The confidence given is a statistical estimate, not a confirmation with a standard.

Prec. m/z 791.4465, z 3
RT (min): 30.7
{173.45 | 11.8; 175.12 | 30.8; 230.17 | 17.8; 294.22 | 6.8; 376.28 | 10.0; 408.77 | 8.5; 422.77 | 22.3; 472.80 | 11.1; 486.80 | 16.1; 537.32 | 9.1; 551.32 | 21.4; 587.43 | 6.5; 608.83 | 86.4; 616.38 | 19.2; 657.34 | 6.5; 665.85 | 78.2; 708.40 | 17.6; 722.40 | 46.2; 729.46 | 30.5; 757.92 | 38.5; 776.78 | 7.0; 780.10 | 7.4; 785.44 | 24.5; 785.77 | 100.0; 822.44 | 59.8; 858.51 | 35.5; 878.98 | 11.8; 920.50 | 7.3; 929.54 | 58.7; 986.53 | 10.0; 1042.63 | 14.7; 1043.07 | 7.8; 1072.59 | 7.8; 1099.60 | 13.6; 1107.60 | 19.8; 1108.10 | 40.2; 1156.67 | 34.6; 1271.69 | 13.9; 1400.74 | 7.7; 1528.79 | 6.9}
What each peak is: {"175.12": "y1 +R", "616.38": "y5", "729.46": "y6 +I", "858.51": "y7 +E", "929.54": "y8 +A", "1042.63": "y9 +L", "1156.67": "y10 +N", "1271.69": "y11 +D", "1400.74": "y12 +E", "1528.79": "y13 +Q", "587.43": "b1 +(+229.16)-K(+229.16)", "294.22": "b1²⁺", "422.77": "b3²⁺ +QE", "486.80": "b4²⁺ +Q", "551.32": "b5²⁺ +E", "608.83": "b6²⁺ +D", "665.85": "b7²⁺ +N", "722.40": "b8²⁺ +L", "757.92": "b9²⁺ +A", "822.44": "b10²⁺ +E", "878.98": "b11²⁺ +I", "986.53": "b13²⁺ +TN", "1043.07": "b14²⁺ +L", "657.34": "b7-NH3²⁺", "920.50": "b12-H2O²⁺", "785.44": "p-H2O³⁺", "785.77": "p-NH3³⁺", "230.17": "whole tag"}
Top candidate: (+229.16)-K(+229.16)QEQEDNLAEITNLLR
Reliability: almost certain
Modified residues: a TMT 6/10/11-plex tag on the N-terminus and a TMT 6/10/11-plex tag on K1 | Elemental formula: C96[13C]8H176N26[15N]2O34 | Calculated mass: 2371.3113 Da | Precursor mass error: +2.7 ppm | Explained intensity: 83% | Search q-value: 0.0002 | Protein: RIB43A-like with coiled-coils protein 2 (RIBC2, Q9H4K1) | Residues: 238-253 | Species: Homo sapiens | Precursor neutral mass: 2371.318 Da | Order not fixed by the main ion series: Q2-E3, T12-N13

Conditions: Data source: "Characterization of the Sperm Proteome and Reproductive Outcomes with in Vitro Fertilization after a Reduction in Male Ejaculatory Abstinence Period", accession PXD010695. The sample originates from Homo sapiens. Recorded for this sample: material: sperm from semen; clinical group: normal. Cleaved with trypsin. Instrument used: Orbitrap Fusion. Fragmentation used: HCD.